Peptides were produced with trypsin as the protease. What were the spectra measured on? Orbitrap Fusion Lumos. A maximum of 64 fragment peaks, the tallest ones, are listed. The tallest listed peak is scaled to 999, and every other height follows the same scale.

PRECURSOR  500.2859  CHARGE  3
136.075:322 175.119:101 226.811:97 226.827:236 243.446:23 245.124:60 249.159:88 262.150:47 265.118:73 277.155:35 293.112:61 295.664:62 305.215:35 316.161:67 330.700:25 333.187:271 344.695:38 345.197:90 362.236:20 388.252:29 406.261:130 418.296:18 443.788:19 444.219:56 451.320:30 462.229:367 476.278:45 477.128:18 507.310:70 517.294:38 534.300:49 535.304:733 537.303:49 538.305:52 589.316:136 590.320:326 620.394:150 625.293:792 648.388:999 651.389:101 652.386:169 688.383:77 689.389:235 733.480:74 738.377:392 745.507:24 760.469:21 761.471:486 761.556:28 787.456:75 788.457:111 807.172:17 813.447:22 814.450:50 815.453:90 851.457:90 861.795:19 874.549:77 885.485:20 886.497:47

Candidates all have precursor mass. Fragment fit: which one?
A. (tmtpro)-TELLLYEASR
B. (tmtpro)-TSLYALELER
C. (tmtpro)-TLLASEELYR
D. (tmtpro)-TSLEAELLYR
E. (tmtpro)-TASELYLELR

Answer: A
Matched b and y ions per candidate: 12 for A, 2 for B, 2 for C, 2 for D and 2 for E.

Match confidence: 99%
Interpreted peaks: 136.075 -> immonium Y; 175.119 -> y1+; 245.124 -> y2-NH3+; 249.159 -> int. LY-CO; 262.150 -> y2+; 265.118 -> int. YE-CO; 277.155 -> int. LY; 293.112 -> int. YE; 305.215 -> cleaved tag; 316.161 -> y3-NH3+; 333.187 -> y3+; 406.261 -> b1+; 444.219 -> y4-H2O+; 462.229 -> y4+; 507.310 -> a2+; 517.294 -> b2-H2O+; 535.304 -> b2+; 620.394 -> a3+; 625.293 -> y5+; 648.388 -> b3+; 733.480 -> a4+; 738.377 -> y6+; 761.471 -> b4+; 851.457 -> y7+; 874.549 -> b5+